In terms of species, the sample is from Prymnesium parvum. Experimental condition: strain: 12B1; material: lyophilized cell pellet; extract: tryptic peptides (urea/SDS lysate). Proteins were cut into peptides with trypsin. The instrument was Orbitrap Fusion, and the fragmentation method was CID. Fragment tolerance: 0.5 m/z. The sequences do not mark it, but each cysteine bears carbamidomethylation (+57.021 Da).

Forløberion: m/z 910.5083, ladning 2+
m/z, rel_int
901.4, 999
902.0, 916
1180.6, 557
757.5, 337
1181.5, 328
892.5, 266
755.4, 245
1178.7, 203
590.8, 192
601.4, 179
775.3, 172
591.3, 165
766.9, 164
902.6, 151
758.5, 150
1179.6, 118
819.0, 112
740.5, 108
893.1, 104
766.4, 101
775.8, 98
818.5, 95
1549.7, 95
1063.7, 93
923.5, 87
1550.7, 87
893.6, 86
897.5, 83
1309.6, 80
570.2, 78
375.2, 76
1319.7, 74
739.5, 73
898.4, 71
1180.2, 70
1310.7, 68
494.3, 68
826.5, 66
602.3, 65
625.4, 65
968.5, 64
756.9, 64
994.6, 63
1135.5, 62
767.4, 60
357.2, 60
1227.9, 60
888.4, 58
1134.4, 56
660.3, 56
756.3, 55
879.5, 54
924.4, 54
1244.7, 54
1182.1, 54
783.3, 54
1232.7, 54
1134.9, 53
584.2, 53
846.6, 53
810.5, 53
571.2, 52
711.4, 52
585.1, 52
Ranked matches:
1. LAPIVMPILDRPSQNR, 90%
Calculated mass: 1819.0138 Da
Error: -6.5 ppm
Intensity explained: 34%
Bonds covered: 6 of 15
Species: Prymnesium parvum
Measured neutral mass: 1819.002 Da
Stretches of unproven order: L1-A2, P3-V5, P7-D10, P12-Q14, N15-R16
Assigned peaks: parent-H2O++ (901.4), y6 (757.5), y10-NH3 (1178.7), y5 (601.4), y6 13C (758.5), y10-NH3 13C (1179.6), y6-NH3 (740.5), b14++ (766.4), y14++ (818.5), b10 (1063.7), y11-NH3 (1309.6), y6-H2O (739.5), y11-NH3 13C (1310.7), b5 (494.3), y5 13C (602.3), b6 (625.4), y8-NH3 (968.5), y5-NH3 (584.2)